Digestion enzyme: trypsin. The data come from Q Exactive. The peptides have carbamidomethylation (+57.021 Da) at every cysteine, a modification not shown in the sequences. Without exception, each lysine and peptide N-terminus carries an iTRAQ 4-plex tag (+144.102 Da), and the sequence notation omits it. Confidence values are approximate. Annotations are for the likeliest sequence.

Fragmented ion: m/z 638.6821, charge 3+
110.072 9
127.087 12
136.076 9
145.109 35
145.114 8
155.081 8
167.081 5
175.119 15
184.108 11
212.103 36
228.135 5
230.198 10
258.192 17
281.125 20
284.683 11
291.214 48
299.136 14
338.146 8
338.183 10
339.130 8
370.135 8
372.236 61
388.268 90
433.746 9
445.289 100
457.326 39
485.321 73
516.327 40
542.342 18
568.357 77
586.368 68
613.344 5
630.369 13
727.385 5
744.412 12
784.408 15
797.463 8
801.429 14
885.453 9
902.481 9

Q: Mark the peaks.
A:
  127.087 internal GP-CO
  145.109 intact tag
  155.081 internal GP
  184.108 internal PN-CO
  212.103 internal PN
  228.135 internal NI
  230.198 a1
  258.192 b1
  281.125 internal PNS-H2O
  291.214 y1
  299.136 internal PNS
  372.236 b2
  388.268 y2
  445.289 y3
  457.326 a3
  485.321 b3
  516.327 y4
  568.357 b4-H2O
  586.368 b4
  613.344 y5-NH3
  630.369 y5
  727.385 y6-NH3
  744.412 y6
  784.408 y7-NH3
  797.463 b6
  801.429 y7
  885.453 y8-NH3
  902.481 y8

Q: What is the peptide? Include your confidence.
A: LNITPNSGATGNNAGPK
Conf.: 99%